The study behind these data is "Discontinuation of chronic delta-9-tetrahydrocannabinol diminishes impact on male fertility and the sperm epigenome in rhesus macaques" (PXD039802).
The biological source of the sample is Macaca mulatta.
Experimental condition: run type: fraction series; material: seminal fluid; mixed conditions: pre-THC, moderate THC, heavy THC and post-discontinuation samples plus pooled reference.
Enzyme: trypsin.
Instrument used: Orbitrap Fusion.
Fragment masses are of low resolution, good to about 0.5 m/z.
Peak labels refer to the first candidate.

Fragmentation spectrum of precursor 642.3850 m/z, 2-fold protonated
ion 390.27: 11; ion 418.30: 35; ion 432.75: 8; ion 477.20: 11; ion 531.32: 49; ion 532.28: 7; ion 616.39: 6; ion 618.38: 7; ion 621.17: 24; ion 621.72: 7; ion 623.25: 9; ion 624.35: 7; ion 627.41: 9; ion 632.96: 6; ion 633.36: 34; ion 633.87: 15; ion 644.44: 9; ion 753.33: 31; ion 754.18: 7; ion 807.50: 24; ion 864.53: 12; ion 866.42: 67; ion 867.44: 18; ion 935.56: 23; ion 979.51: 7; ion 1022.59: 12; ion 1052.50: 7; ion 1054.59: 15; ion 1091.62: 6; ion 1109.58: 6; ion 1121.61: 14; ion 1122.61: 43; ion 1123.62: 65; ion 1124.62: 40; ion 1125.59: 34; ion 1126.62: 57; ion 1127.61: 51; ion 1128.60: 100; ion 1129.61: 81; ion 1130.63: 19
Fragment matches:
ion	m/z
y5	477.20
y7 +IY	753.33
y8 +L	866.42
b1 +(+304.21)-L	418.30
b2 +L	531.32
b3 +I	644.44
b4 +Y	807.50
b5 +G	864.53
b6 +A	935.56
b7 +S	1022.59
b8 +S	1109.58
y6-NH3	623.25
b3-NH3	627.41
b8-H2O	1091.62
a1	390.27
a3	616.39
parent-H2O^2	633.36
b2 isotope	532.28
y7 isotope	754.18
y8 isotope	867.44
Peptide candidates: {"(+304.21)-LLIYGASSR": "very high"}
Modifications: a TMTpro tag on the N-terminus | Calculated mass: 1282.7570 Da | Bond coverage: 8 of 8 | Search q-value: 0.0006 | Measured neutral mass: 1282.755 Da | Residues whose order the peaks leave open: none